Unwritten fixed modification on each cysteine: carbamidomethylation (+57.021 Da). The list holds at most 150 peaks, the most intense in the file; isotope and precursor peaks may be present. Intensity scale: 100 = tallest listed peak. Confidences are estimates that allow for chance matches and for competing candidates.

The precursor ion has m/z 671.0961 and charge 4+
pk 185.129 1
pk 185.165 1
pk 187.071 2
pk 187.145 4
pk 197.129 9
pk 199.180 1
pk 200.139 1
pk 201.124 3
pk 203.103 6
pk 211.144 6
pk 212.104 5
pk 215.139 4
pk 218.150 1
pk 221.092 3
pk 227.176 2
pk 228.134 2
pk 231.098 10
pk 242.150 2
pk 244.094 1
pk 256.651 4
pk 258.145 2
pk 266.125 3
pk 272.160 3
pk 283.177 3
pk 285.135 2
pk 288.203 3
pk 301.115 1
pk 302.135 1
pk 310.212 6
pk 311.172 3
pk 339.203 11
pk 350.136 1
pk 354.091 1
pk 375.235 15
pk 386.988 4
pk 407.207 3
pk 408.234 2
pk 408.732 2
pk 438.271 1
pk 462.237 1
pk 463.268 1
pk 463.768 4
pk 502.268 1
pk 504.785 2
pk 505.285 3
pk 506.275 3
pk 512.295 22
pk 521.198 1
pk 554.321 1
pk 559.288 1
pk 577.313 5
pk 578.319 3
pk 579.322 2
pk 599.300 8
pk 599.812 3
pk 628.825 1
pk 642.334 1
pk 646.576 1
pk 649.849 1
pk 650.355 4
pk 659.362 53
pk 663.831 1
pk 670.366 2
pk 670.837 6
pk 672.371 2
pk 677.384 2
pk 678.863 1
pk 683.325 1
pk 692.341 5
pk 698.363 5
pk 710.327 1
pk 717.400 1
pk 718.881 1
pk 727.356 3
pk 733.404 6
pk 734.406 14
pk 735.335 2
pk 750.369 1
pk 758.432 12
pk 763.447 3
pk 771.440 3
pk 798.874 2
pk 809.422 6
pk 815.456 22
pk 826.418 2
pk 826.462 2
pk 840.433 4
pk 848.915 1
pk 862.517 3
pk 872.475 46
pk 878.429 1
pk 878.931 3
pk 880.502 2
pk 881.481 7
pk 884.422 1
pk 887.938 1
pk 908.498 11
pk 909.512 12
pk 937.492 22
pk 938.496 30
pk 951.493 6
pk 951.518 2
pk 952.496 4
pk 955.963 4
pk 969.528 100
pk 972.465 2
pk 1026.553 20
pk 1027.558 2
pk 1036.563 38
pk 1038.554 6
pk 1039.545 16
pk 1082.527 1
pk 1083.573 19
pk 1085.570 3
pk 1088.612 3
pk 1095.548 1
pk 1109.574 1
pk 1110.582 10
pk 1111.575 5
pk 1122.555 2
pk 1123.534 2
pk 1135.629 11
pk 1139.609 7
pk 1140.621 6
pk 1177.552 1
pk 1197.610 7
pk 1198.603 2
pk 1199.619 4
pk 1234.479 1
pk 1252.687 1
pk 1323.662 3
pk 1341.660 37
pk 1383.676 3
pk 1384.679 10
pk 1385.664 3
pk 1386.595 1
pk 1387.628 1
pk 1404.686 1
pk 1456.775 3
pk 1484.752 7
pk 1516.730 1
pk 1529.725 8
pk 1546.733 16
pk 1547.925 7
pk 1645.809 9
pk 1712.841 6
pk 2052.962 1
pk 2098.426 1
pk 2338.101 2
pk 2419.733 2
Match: VPLQYGIHQVYGENGGPGGVFHSLR
Match probability: 0.99
Intensity explained: 57%; Bonds covered: 20 of 24; Stretches of unproven order: V1-P2, Y5-I7, L24-R25
Identified fragments: y_9 = 969.528, y_5 = 659.362, y_8 = 872.475, b_9 = 1036.563, y_4 = 512.295, y_7 = 815.456, y_10 = 1026.553, y_11 = 1083.573, y_15 = 1546.733, y_3 = 375.235, y_6 = 758.432, b_10 = 1135.629, int. PLQ = 339.203, b_8 = 908.498, b_2 = 197.129, y_16 = 1645.809, y_15-NH3 = 1529.725, b_13 = 1484.752, y_12 = 1197.610, b_3 = 310.212, int. PL = 211.144, b_16 = 1712.841, y_14++ = 692.341, int. GGP = 212.104, y_18++ = 955.963, y_4++ = 256.651, b_7 = 771.440, y_14 = 1383.676, y_17-NH3++ = 878.931, y_2 = 288.203, int. SL = 201.124, int. PGGV = 311.172, int. YG = 221.092, int. HQ = 266.125, int. GE = 187.071, int. PLQYGI = 672.371, int. QV = 228.134, int. LQ = 242.150, int. FH = 285.135, y_21++ = 1122.555, y_12 iso1 = 1198.603, y_7++ = 408.234, y_10 iso1 = 1027.558, y_9-H2O = 951.518, a_8 = 880.502, int. QV-CO = 200.139, y_5-NH3 = 642.334, int. PLQYG = 559.288, int. EN = 244.094, b_4 = 438.271, b_11++ = 649.849, int. YGE = 350.136, int. GEN = 301.115, int. PLQY = 502.268, y_13++ = 663.831, y_17-H2O++ = 878.429, int. LQYG = 462.237
Apparently also in the isolation window: TEATGFGVAVTMR (2+), giving b_2 = 231.098, b_3 = 302.135, y_3 = 407.207, y_4 = 506.275, y_5 = 577.313, y_7 = 733.404, y_9 = 937.492, y_11 = 1109.574

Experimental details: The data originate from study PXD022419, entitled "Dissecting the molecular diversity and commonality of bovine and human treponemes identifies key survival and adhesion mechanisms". The sample: organism: Treponema phagedenis; material: cell pellet. Digested with trypsin. Instrument: Q Exactive.